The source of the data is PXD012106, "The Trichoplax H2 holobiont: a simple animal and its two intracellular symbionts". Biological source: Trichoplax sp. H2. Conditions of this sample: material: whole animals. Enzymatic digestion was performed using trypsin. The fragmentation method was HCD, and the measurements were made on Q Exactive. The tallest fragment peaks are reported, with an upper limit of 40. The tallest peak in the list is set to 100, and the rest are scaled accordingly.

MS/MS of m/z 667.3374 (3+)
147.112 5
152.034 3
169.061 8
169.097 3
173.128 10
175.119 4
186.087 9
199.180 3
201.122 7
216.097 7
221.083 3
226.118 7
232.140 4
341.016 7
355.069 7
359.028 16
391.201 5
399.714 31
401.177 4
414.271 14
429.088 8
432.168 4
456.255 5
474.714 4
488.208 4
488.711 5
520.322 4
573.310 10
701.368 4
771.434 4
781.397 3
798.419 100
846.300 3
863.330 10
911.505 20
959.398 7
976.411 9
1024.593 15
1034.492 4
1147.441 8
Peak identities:
175.119: y1
186.087: internal NA
216.097: b2
226.118: internal PQ
232.140: y2
391.201: y7-NH3²⁺
399.714: y7²⁺
401.177: b4
456.255: y8²⁺
488.208: b5
573.310: y5
701.368: y6
781.397: y7-NH3
798.419: y7
846.300: b8-NH3
863.330: b8
911.505: y8
976.411: b9
1024.593: y9
Peptide matches: {"TNNASSC(cam)QIIIPQNQVGR": "very strong"}
Monoisotopic mass: 1998.9905 Da
Error: -0.1 ppm
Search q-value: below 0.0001
From protein: Rab GDP dissociation inhibitor (TRIADDRAFT_35792, B3RUT3)
Position in protein: 310-327
Precursor neutral mass: 1998.990 Da
Stretches of unproven order: T1-N2, N3-A4, S6-Q8, N14-V16